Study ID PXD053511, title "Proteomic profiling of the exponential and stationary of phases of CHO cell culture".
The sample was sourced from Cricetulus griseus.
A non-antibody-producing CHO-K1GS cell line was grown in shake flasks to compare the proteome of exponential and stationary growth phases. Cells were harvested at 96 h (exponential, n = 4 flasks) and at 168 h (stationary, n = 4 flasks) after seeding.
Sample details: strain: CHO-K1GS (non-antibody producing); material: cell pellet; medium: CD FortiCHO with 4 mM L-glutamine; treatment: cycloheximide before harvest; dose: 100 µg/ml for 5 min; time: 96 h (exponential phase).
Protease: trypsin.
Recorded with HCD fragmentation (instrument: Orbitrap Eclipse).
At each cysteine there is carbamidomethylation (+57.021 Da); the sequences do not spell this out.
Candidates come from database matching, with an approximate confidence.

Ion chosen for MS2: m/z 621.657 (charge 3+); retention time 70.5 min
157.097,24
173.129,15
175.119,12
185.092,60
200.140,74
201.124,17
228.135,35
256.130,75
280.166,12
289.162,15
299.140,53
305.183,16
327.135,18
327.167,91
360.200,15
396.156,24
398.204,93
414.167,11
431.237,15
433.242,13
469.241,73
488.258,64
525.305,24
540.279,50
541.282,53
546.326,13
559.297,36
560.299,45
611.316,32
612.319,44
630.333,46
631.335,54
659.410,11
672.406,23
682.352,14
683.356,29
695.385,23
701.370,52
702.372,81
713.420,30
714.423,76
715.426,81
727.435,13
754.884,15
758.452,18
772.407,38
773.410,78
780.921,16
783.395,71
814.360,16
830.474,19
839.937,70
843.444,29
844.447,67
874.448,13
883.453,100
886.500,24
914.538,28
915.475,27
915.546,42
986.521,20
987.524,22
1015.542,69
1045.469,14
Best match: PSLGSQEDFKDLLQSAK (confidence 0.99)
Elemental formula: C81H131N21O29; Theoretical neutral mass: 1861.9422 Da; Explained intensity: 22%; Cleavages seen: 9 of 16; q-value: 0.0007; Specificity: one end was not made by the enzyme
Peak assignments: 157.097 is a2; 185.092 is b2; 200.140 is y2-H2O; 201.124 is y2-NH3; 280.166 is b3-H2O; 305.183 is y3; 433.242 is y4; 525.305 is y9++; 546.326 is y5; 659.410 is y6; 754.884 is y13++; 783.395 is y14++; 814.360 is b8; 839.937 is y15++; 874.448 is y16-H2O++; 883.453 is y16++